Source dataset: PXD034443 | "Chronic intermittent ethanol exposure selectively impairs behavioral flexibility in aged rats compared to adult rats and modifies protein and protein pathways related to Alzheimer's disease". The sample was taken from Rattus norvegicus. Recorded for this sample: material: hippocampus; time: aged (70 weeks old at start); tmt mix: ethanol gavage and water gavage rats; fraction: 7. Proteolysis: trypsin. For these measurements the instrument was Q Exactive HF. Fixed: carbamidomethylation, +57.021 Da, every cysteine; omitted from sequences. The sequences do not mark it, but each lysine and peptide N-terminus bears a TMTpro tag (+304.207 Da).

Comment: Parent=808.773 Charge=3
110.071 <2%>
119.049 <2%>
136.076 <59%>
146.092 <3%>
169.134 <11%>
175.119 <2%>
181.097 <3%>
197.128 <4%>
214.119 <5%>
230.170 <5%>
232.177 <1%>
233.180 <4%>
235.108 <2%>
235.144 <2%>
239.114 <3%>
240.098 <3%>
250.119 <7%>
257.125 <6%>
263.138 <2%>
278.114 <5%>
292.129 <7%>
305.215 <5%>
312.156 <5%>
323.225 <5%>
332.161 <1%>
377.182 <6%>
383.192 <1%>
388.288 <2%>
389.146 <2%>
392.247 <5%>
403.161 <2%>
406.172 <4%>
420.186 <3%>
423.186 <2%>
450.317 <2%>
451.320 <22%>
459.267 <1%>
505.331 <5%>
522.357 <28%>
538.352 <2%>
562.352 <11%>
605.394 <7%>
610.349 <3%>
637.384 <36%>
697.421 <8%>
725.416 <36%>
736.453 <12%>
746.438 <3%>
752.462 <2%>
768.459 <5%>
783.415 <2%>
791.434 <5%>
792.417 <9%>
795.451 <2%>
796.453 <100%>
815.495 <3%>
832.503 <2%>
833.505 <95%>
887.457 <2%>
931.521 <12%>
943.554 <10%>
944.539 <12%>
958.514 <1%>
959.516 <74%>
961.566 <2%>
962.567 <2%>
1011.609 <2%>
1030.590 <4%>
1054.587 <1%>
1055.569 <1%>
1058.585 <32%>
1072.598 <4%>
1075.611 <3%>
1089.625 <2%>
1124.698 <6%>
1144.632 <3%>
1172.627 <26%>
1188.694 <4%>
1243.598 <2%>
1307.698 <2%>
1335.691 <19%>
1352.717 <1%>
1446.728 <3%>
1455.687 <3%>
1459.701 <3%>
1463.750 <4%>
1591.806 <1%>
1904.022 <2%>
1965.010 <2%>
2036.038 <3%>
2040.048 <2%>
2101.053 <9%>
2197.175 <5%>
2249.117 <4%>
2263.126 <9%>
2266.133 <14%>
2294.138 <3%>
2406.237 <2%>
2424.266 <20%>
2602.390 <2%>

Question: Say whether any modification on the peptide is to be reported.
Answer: No, none to report.

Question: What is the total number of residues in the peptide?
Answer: Residues: 16.

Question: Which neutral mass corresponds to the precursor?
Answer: 2423.297 Da; that is (m/z − 1.00728) times 3.

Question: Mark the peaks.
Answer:
451.320  y1
522.357  y2
637.384  y3
736.453  y4
833.505  y5
961.566  y6
1089.625  y7
392.247  b1
505.331  b2
562.352  b3
725.416  b4
796.453  b5
959.516  b6
1058.585  b7
1172.627  b8
1335.691  b9
1463.750  b10
1591.806  b11
815.495  y5-18
943.554  y6-18
944.539  y6-17
1072.598  y7-17
1446.728  b10-17
697.421  a4
768.459  a5
931.521  a6
1030.590  a7
1144.632  a8
1307.698  a9
169.134  internal PV-28
197.128  internal PV
214.119  internal VN
235.108  internal YA
235.144  internal YV-28
250.119  internal NY-28
257.125  internal QQ
263.138  internal YV
278.114  internal NY
292.129  internal YQ
312.156  internal PVD
377.182  internal YVN
383.192  internal PVDA
406.172  internal NYQ
420.186  internal YQQ
136.076  imm(Y)
305.215  tag ion

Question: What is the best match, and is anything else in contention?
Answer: SLGYAYVNYQQPVDAK
Confidence in the match: 99%

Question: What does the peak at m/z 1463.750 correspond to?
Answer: m/z 1463.750 is b10: the first 10 residues (SLGYAYVNYQ), charge 1+.

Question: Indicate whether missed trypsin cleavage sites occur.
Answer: Count: 0.